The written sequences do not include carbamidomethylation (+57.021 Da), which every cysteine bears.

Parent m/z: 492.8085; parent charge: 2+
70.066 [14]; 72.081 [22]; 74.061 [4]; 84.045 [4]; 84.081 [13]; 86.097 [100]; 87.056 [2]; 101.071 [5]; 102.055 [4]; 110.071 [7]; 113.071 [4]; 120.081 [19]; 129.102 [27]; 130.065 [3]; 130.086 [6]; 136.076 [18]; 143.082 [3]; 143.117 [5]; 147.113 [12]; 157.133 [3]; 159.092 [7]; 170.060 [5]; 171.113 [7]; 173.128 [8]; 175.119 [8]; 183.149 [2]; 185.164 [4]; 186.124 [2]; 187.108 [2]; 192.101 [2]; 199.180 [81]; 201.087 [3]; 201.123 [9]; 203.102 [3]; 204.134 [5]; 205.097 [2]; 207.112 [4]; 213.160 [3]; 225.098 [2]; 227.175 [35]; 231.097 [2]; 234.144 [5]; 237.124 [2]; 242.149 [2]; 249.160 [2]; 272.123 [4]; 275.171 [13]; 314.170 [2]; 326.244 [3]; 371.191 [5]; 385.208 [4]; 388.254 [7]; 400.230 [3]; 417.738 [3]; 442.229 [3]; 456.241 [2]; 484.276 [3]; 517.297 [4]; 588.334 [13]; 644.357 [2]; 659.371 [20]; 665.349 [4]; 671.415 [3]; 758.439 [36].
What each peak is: {"y1": 147.113, "y2": 204.134, "y3": 275.171, "y4": 388.254, "y5": 517.297, "y6": 588.334, "y7": 659.371, "y8": 758.439, "b2": 227.175, "b3": 326.244, "y1-H2O": 129.102, "y1-NH3": 130.086, "y2-H2O": 186.124, "y2-NH3": 187.108, "a2": 199.180, "internal AA": 143.082, "internal VA-CO": 143.117, "internal VA": 171.113, "internal IV-CO": 185.164, "internal AE": 201.087, "internal IV": 213.160, "internal VAA": 242.149, "internal AAE": 272.123, "internal AEI": 314.170, "internal VAAE": 371.191, "internal AAEI": 385.208, "Imm-V": 72.081, "Imm-E-H2O": 84.045, "Imm-K-NH3": 84.081, "Imm-L/I": 86.097, "Imm-E": 102.055}
Leading candidate: LIVAAEIAGK, probability 99%
PTMs: none
Molecular formula: C45H81N11O13
Calculated mass: 983.6015 Da
Share of listed intensity explained: 73%
Taxon: Nasonia vitripennis
Neutral mass: 983.602 Da

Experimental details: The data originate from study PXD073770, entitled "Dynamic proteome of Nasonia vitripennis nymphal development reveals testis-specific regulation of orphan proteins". Sample: Nasonia vitripennis. Peptides were produced with trypsin as the protease. Mass spectrometer: Q Exactive HF.